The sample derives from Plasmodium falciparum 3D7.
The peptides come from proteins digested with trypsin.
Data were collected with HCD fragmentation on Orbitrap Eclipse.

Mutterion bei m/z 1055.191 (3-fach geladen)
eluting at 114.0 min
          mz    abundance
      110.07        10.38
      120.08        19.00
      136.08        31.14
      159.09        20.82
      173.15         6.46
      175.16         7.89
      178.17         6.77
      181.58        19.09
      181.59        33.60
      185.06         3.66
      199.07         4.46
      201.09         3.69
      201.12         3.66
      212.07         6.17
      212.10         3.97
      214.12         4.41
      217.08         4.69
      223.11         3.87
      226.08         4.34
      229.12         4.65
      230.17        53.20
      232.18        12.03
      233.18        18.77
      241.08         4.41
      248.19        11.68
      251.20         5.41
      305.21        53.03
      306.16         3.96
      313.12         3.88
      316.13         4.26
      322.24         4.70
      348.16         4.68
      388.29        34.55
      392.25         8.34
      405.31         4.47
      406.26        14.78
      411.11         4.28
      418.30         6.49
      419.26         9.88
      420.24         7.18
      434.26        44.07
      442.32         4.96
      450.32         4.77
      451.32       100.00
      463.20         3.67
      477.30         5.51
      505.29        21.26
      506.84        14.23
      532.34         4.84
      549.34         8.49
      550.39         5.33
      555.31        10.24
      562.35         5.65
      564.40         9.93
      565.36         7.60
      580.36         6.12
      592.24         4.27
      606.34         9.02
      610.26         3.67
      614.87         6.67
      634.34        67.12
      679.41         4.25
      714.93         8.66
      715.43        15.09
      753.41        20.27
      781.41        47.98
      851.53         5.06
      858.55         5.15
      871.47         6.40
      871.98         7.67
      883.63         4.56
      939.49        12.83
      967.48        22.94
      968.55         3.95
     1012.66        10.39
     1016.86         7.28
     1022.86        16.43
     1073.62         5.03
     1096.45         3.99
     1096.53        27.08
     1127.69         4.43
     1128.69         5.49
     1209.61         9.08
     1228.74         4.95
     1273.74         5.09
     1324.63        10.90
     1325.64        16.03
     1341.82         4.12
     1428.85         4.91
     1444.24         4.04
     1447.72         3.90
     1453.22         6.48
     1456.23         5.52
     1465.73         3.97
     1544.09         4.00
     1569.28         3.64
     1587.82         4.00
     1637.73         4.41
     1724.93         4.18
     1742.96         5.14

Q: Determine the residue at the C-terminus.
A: K = lysine.

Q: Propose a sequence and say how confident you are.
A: [TMTpro]-EAEFWELDES[Phospho]DSLTDEK[TMTpro]K[TMTpro] (confidence 99%)

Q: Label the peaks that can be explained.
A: immonium F at 120.08, immonium W at 159.09, internal-TD-H2O at 199.07, internal-AE at 201.09, internal-SL at 201.12, internal-TD at 217.08, internal-LD at 229.12, intact tag at 305.21, internal-WE at 316.13, internal-AEF at 348.16, a1+ at 406.26, b1+ at 434.26, y2++ at 442.32, y1+ at 451.32, internal-EFW at 463.20, a2+ at 477.30, b2+ at 505.29, y3++ at 506.84, internal-EK[TMTpro] at 562.35, internal-EFWE at 592.24, a3+ at 606.34, y5++ at 614.87, b3+ at 634.34, y7++ at 714.93, a4+ at 753.41, b4+ at 781.41, y10-H3PO4++ at 871.47, y10-H3PO4++ 13C at 871.98, y2+ at 883.63, a5+ at 939.49, b5+ at 967.48, y3+ at 1012.66, b6+ at 1096.53, y4+ at 1127.69, y4+ 13C at 1128.69, b7+ at 1209.61, y5+ at 1228.74, b8+ at 1324.63, b8+ 13C at 1325.64, y6+ at 1341.82, y7+ at 1428.85, b11-H3PO4+ at 1637.73

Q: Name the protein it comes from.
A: Uncharacterized protein PFD1115c (PFD1115c, Q8IFN0), residues 1424 to 1441.

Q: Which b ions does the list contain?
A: b1, b2, b3, b4, b5, b6, b7 and b8.

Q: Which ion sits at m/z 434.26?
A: m/z 434.26: b1+, the first residue (E), charge 1+.